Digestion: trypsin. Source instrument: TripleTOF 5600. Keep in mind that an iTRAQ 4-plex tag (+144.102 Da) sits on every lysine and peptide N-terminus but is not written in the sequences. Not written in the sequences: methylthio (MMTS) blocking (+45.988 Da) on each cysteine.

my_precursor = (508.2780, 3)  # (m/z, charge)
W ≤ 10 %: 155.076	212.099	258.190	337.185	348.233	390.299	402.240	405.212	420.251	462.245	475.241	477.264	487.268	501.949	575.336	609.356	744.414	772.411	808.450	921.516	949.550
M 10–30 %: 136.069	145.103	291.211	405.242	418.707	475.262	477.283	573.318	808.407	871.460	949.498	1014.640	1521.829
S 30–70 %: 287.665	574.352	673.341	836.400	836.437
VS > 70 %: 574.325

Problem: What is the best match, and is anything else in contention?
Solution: IM[Oxidation]GPNYIPGEK [0.99]

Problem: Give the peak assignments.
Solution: 291.21 y1, 420.25 y2, 574.33 y4, 287.67 y4++, 258.19 b1, 462.25 b3, 673.34 b5, 836.40 b6, 402.24 y2-H2O, 808.41 a6, 212.10 int. PN